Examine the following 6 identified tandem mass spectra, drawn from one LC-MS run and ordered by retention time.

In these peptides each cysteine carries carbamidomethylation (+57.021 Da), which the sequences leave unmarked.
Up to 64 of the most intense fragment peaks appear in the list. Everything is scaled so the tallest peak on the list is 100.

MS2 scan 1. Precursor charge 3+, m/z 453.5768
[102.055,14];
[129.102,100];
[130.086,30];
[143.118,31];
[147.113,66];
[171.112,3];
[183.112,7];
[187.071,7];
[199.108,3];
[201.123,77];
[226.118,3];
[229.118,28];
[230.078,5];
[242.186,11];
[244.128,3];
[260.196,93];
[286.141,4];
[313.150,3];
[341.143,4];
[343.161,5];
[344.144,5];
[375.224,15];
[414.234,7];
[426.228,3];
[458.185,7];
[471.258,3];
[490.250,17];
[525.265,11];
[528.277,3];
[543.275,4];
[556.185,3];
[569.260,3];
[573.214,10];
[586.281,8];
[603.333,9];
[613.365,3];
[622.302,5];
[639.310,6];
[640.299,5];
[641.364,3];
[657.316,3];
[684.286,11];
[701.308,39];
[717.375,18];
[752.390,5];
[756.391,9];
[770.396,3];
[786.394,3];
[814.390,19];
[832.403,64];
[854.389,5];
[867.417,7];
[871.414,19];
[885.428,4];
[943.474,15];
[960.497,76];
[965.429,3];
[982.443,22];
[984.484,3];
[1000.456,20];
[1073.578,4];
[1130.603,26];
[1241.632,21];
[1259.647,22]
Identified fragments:
immonium E: 102.055
y1-H2O: 129.102
y1-NH3: 130.086
internal GI-CO: 143.118
y1: 147.113
internal GI: 171.112
internal EG: 187.071
a2: 201.123
b2: 229.118
internal DN: 230.078
y2-H2O: 242.186
internal KD: 244.128
y2: 260.196
b3: 286.141
internal DNL: 343.161
internal LDD: 344.144
y3: 375.224
internal GIKD: 414.234
internal DNLD: 458.185
internal IKDN: 471.258
y4: 490.250
y5: 603.333
y6: 717.375
b7: 756.391
y7-H2O: 814.390
y7: 832.403
y8-NH3: 943.474
y8: 960.497
y9: 1073.578
y10: 1130.603
y11-H2O: 1241.632
y11: 1259.647
Top candidate: VEGIKDNLDDIK, confident

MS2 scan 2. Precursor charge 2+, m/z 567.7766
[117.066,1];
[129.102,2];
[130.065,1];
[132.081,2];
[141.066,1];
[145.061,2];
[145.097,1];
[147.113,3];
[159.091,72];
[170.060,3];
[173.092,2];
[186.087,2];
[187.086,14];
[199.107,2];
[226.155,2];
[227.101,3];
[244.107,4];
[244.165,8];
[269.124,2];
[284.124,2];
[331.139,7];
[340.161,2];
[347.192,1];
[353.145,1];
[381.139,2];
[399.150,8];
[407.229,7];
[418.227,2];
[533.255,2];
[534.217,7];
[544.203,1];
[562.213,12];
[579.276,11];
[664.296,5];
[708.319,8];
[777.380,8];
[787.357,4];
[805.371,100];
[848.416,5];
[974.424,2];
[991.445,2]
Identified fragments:
y1-H2O: 129.102
y1: 147.113
b3: 186.087
b4-H2O: 269.124
b5-H2O: 340.161
y3: 347.192
y4: 418.227
y5: 533.255
y6: 664.296
y7: 777.380
y8: 848.416
Top candidate: GGATALMDAAEK, probable

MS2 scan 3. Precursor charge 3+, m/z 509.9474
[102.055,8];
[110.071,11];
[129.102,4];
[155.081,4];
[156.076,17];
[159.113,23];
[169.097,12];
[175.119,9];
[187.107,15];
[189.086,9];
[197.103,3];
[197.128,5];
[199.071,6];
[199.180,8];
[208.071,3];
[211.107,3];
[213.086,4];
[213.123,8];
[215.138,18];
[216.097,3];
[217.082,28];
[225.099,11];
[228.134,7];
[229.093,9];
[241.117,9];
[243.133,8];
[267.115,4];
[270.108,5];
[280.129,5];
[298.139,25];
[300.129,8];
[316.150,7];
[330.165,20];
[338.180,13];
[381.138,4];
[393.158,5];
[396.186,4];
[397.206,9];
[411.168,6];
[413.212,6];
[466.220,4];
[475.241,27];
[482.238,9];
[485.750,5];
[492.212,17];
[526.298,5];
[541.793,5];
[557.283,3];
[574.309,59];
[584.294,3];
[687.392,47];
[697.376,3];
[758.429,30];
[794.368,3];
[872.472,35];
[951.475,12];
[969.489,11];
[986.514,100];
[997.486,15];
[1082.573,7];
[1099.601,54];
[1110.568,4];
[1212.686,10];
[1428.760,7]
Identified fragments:
immonium E: 102.055
immonium H: 110.071
a2: 159.113
b2-H2O: 169.097
y1: 175.119
b2: 187.107
internal SE-CO: 189.086
internal SE-H2O: 199.071
internal EI-CO: 215.138
internal SE: 217.082
internal IN: 228.134
internal NN: 229.093
internal EI: 243.133
b3-H2O: 298.139
internal NNA: 300.129
b3: 316.150
internal SEI: 330.165
y2: 338.180
internal INNA: 413.212
y3: 475.241
y9-NH3²⁺: 541.793
y4-NH3: 557.283
y4: 574.309
y5: 687.392
y6: 758.429
y7: 872.472
y8-NH3: 969.489
y8: 986.514
y9-NH3: 1082.573
y9: 1099.601
y10: 1212.686
y12: 1428.760
Top candidate: VSEIINNAIVHYR, confident

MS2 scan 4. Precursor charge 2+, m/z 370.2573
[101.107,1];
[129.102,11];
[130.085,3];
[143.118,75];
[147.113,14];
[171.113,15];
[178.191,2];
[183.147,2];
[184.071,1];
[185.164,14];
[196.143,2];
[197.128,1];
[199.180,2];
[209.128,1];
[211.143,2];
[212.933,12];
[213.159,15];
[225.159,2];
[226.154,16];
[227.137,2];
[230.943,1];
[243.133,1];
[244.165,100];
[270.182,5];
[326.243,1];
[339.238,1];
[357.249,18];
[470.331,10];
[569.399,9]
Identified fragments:
immonium K: 101.107
y1-H2O: 129.102
y1-NH3: 130.085
a2: 143.118
y1: 147.113
b2: 171.113
internal LP-CO: 183.147
internal LV-CO: 185.164
internal LP: 211.143
internal LV: 213.159
y2-H2O: 226.154
y2-NH3: 227.137
y2: 244.165
b3: 270.182
internal LVL: 326.243
y3-H2O: 339.238
y3: 357.249
y4: 470.331
y5: 569.399
Top candidate: GLVLLPK, confident

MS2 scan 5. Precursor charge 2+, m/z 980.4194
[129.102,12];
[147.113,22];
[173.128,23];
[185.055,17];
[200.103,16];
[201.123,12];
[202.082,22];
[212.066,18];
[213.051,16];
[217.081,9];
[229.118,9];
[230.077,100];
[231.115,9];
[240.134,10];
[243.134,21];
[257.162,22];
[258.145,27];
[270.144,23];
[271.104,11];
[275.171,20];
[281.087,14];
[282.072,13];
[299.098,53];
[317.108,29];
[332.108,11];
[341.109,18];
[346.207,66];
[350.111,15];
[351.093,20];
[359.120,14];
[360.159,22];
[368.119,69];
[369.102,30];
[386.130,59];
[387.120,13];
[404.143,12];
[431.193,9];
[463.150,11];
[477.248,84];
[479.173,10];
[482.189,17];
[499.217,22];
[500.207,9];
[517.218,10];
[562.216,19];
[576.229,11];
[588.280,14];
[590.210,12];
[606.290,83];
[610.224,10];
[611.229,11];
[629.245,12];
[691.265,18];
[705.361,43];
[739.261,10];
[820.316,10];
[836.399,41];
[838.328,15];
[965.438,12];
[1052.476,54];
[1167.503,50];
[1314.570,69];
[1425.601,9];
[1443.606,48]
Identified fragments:
y1-H2O: 129.102
y1: 147.113
internal SL-CO: 173.128
internal AQ: 200.103
internal SL: 201.123
a2: 202.082
b2-H2O: 212.066
b2-NH3: 213.051
internal SE: 217.081
internal VE: 229.118
b2: 230.077
internal MV: 231.115
internal LE: 243.134
y2-H2O: 257.162
y2-NH3: 258.145
y2: 275.171
b3-H2O: 299.098
b3: 317.108
internal DSE: 332.108
y3: 346.207
internal EMV: 360.159
b4-H2O: 386.130
b4: 404.143
internal VEMA: 431.193
internal DSEM: 463.150
y4: 477.248
internal EFDS: 479.173
b5-H2O: 499.217
y5-H2O: 588.280
y5: 606.290
b6-NH3: 629.245
y6: 705.361
y7: 836.399
y8: 965.438
y9: 1052.476
y10: 1167.503
y11: 1314.570
y12-H2O: 1425.601
y12: 1443.606
Top candidate: DNSSLEFDSEMVEMAQK, confident

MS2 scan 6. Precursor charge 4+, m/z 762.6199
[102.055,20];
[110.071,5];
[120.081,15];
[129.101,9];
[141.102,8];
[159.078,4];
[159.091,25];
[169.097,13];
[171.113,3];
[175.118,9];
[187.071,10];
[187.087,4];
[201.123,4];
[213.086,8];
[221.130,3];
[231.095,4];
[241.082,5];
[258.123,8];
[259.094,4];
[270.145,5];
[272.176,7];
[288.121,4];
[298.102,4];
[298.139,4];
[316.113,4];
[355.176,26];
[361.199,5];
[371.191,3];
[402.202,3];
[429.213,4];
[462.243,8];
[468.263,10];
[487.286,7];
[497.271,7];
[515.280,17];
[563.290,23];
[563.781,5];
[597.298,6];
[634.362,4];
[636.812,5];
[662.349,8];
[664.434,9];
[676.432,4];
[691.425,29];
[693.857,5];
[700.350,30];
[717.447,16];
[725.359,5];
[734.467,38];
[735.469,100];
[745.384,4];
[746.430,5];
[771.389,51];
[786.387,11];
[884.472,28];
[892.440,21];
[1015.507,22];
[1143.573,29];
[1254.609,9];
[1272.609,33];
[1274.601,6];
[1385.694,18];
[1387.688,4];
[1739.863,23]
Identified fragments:
immonium E: 102.055
immonium H: 110.071
immonium F: 120.081
internal PA-CO: 141.102
internal AD-CO: 159.078
immonium W: 159.091
internal PA: 169.097
y1: 175.118
internal AD: 187.071
internal SI: 201.123
internal TE-H2O: 213.086
internal TE: 231.095
internal EE-H2O: 241.082
internal AW: 258.123
internal EE: 259.094
internal TPA: 270.145
internal GET: 288.121
internal EEG-H2O: 298.102
b3-NH3: 298.139
internal EEG: 316.113
internal PAW: 355.176
y2: 361.199
internal LEQ: 371.191
b4: 402.202
internal WLE: 429.213
y3: 462.243
a5: 487.286
b5-H2O: 497.271
b5: 515.280
y4: 563.290
y9-NH3²⁺: 563.781
internal PAWLE: 597.298
y10²⁺: 636.812
b6: 662.349
y5: 700.350
internal PAWLEQ: 725.359
b7-H2O: 745.384
y6: 771.389
y12²⁺: 786.387
y7: 884.472
b8: 892.440
y8: 1015.507
y9: 1143.573
y10-H2O: 1254.609
y10: 1272.609
y11: 1385.694
y14: 1739.863
Top candidate: KADSIFTEEGETPAWLEQMIAHTTWR, confident

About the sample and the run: Experimental condition: material: cells. Protein digestion was performed with trypsin. MS instrument: Orbitrap Fusion Lumos.